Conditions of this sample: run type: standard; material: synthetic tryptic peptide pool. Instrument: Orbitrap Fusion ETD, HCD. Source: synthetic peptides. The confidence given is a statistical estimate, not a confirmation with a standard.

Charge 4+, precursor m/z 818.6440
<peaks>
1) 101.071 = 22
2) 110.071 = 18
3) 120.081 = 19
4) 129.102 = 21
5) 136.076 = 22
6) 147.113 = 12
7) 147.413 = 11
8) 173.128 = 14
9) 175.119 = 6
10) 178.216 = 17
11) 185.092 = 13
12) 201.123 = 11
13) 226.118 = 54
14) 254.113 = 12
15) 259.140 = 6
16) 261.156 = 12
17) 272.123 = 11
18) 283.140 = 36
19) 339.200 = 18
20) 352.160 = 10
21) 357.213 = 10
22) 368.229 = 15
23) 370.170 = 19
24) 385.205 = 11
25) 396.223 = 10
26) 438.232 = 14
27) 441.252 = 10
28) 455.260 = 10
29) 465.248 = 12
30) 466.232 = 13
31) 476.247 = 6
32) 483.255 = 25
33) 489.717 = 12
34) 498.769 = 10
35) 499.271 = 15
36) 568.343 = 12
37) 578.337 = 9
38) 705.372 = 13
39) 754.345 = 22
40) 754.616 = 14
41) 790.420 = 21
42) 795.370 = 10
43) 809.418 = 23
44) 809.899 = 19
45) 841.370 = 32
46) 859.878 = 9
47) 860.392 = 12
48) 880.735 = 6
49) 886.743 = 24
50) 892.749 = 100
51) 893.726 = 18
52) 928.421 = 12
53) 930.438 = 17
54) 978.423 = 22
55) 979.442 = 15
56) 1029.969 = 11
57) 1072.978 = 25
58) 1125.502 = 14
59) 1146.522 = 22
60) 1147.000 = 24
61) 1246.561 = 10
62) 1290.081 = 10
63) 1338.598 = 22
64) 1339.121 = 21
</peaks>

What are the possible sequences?
LSGPQIPSSLFSTTHETSLYFHSDYSQNK (very high)

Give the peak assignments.
101.071 Imm-Q, 110.071 Imm-H, 120.081 Imm-F, 129.102 y1-H2O, 136.076 Imm-Y, 147.113 y1, 173.128 a2, 185.092 int. PS, 201.123 b2, 226.118 int. PQ, 254.113 int. PSS-H2O, 261.156 y2, 272.123 int. PSS, 283.140 int. GPQ, 339.200 int. PQI, 370.170 int. SGPQ, 385.205 int. IPSS, 396.223 int. GPQI, 455.260 a5, 465.248 b5-H2O, 466.232 b5-NH3, 476.247 y4, 483.255 b5, 489.717 y8^2, 578.337 b6-H2O, 754.345 y6, 795.370 y13^2, 841.370 y7, 859.878 y14^2, 860.392 y22^3, 892.749 y23^3, 928.421 y15^2, 930.438 y24^3, 978.423 y8, 979.442 y8 13C, 1072.978 y18^2, 1125.502 y9, 1146.522 y19^2, 1246.561 y21^2, 1290.081 y22^2, 1338.598 y23^2, 1339.121 y23^2 13C

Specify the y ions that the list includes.
y1, y2, y4, y6, y7, y8, y9, y13, y14, y15, y18, y19, y21, y22, y23 and y24.

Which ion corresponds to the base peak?
m/z 892.749 is y23^3: the last 23 residues (PSSLFSTTHETSLYFHSDYSQNK), charge 3+.

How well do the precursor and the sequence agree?
Computed m/z 818.6440, giving 0.0 ppm error.